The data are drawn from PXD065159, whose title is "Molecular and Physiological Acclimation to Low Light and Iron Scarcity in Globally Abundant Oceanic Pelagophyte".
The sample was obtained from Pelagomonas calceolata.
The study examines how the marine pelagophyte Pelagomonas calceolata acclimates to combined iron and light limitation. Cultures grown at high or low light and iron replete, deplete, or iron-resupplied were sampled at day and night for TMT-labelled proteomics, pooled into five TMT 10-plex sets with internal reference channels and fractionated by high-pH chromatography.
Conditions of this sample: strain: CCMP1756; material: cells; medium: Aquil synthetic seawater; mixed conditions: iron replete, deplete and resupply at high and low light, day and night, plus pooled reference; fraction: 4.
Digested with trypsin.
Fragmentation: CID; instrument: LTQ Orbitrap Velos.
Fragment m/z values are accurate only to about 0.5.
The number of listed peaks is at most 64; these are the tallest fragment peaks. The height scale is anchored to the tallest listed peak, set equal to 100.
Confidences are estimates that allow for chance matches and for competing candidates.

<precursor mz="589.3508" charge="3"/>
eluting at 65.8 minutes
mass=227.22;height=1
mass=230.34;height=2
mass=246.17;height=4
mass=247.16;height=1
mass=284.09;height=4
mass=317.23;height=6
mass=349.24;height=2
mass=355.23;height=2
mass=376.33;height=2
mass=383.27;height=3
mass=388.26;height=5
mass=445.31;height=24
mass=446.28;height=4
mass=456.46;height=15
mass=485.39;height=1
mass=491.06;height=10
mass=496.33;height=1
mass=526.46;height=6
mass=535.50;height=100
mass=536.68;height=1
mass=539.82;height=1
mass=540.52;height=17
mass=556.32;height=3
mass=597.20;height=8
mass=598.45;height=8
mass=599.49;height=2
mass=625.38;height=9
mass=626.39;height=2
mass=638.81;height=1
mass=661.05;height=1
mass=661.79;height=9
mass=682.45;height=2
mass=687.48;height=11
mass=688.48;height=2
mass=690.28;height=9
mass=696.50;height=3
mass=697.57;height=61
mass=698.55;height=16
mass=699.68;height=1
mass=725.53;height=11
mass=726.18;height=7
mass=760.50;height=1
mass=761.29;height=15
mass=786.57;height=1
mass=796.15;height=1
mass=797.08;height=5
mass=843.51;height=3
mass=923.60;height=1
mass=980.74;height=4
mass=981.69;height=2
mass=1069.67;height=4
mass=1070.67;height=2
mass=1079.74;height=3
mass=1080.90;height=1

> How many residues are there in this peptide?
Length: 16 residues.

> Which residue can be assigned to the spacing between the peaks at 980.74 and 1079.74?
The distance between the peaks is 99.00, which fits the residue mass of valine (V), 99.07.

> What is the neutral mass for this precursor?
The m/z less the proton mass (1.00728), all multiplied by 3, is 1765.031 Da.

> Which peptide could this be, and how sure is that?
[+229.1629]-AALLVPEGVLEGAAAR [high]

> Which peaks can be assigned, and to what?
246.17 → y2
317.23 → y3
388.26 → y4
445.31 → y5
446.28 → y5 isotope
485.39 → b3
491.06 → b8^2
526.46 → y11-18^2
535.50 → y11^2
540.52 → b9^2
556.32 → y6-18
597.20 → b10^2
598.45 → b4
599.49 → b4 isotope
661.79 → b11^2
687.48 → y7
688.48 → y7 isotope
690.28 → b12^2
697.57 → b5
698.55 → b5 isotope
725.53 → b13^2
761.29 → b14^2
843.51 → y9
923.60 → b7
980.74 → b8
981.69 → b8 isotope
1069.67 → y11
1070.67 → y11 isotope
1079.74 → b9
1080.90 → b9 isotope

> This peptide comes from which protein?
PFU domain-containing protein (PCAL00307_LOCUS19786, A0A7S4A5N3), residues 435 to 450.

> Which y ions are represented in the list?
y2, y3, y4, y5, y7, y9 and y11.

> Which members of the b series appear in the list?
b3, b4, b5, b7, b8, b9, b10, b11, b12, b13 and b14.